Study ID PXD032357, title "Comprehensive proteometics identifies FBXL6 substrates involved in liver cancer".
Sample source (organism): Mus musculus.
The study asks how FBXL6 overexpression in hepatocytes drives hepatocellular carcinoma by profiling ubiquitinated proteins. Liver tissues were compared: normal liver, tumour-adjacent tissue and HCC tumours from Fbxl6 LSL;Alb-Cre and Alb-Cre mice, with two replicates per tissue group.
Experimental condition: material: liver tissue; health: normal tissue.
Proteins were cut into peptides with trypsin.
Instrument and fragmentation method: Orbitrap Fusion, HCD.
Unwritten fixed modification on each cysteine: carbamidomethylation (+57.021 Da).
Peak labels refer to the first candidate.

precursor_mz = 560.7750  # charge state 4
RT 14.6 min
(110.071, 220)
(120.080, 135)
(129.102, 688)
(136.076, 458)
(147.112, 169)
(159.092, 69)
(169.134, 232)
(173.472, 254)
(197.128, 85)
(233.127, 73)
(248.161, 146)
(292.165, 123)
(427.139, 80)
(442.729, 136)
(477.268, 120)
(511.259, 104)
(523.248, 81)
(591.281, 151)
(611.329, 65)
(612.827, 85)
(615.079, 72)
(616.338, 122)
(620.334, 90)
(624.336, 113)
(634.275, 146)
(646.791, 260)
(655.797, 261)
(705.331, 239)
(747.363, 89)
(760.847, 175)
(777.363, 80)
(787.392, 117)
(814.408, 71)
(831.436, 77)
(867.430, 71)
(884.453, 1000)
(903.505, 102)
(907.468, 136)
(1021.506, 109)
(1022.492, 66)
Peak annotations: y1 +K = 147.112, y2 +T = 248.161, y4 +TQ = 477.268, y5 +F = 624.336, y6 +Y = 787.392, y7 +P = 884.453, y7 2+ = 442.729, y8 +H = 1021.506, y8 2+ = 511.259, y9 2+ +C = 591.281, y10 2+ +E = 655.797, y11 2+ +V = 705.331, b2 +YK = 292.165, b7 = 831.436, y1-H2O = 129.102, y7-NH3 = 867.430, y10-H2O 2+ = 646.791, y12-NH3 2+ = 760.847, b7-NH3 = 814.408, parent 3+ = 747.363, internal-PV-CO = 169.134, internal-PV = 197.128, internal-ECH = 427.139, immonium H = 110.071, immonium F = 120.080, immonium Y = 136.076
Possible peptides:
1. YKPVTNQVECHPYFTQTK, high, 99%
PTMs: only the fixed ones
Molecular formula: C101H150N26O30S
Calculated monoisotopic mass: 2239.0732 Da
Error: -1.0 ppm
Explained intensity: 79%
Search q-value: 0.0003
Taxon: Mus musculus
Neutral mass: 2239.071 Da
Residues whose order the peaks leave open: Y1-K2, P3-Q7, T15-Q16